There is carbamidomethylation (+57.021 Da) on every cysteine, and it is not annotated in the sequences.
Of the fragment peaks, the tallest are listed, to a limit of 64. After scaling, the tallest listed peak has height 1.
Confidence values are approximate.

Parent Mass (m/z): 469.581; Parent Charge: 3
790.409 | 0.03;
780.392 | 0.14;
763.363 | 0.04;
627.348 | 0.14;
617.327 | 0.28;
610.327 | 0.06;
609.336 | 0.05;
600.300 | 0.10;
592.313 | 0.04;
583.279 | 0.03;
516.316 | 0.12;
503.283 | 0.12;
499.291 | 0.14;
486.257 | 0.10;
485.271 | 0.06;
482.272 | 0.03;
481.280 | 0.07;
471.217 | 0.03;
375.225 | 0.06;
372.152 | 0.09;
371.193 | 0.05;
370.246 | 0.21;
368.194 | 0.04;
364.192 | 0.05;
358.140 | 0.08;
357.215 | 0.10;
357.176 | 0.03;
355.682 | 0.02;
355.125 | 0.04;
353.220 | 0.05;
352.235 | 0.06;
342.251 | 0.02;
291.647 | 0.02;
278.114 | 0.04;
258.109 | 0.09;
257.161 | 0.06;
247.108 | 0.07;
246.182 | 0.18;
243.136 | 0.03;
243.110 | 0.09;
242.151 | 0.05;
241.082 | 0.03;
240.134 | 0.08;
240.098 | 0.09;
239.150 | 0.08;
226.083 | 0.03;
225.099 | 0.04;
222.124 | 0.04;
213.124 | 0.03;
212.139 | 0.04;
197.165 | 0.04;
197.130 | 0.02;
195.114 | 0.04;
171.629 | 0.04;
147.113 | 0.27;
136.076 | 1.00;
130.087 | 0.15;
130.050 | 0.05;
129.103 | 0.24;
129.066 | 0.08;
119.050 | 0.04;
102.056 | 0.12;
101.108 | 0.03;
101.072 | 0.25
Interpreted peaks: 147.113 is y1 +K | 246.182 is y2 +V | 375.225 is y3 +E | 503.283 is y4 +Q | 617.327 is y5 +N | 780.392 is y6 +Y | 257.161 is b2 +KQ | 370.246 is b3 +I | 499.291 is b4 +E | 627.348 is b5 +Q | 790.409 is b6 +Y | 129.103 is y1-H2O | 130.087 is y1-NH3 | 357.215 is y3-H2O | 485.271 is y4-H2O | 486.257 is y4-NH3 | 600.300 is y5-NH3 | 763.363 is y6-NH3 | 239.150 is b2-H2O | 240.134 is b2-NH3 | 352.235 is b3-H2O | 353.220 is b3-NH3 | 481.280 is b4-H2O | 609.336 is b5-H2O | 610.327 is b5-NH3 | 101.108 is a1 | 342.251 is a3 | 240.098 is internal EQ-H2O | 242.151 is internal QI | 243.110 is internal NQ | 243.136 is internal IE | 258.109 is internal EQ | 278.114 is internal YN | 357.176 is internal QEV | 371.193 is internal QIE | 372.152 is internal NQE | 101.072 is imm Q | 102.056 is imm E | 136.076 is imm Y
Likeliest peptide: KQIEQYNQEVK
Estimated probability: 99%
PTMs: none | Elemental formula: C61H99N17O21 | Monoisotopic mass: 1405.7201 Da | Share of listed intensity explained: 82% | Bond coverage: 9 of 10 | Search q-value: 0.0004 | Taxon: Marchantia polymorpha | Precursor neutral mass: 1405.721 Da | Residues whose order the peaks leave open: K1-Q2

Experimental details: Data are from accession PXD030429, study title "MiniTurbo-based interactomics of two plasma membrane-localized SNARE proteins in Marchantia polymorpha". The sample material stems from Marchantia polymorpha. The digesting enzyme was trypsin. Precursors were fragmented using HCD; instrument: Q Exactive.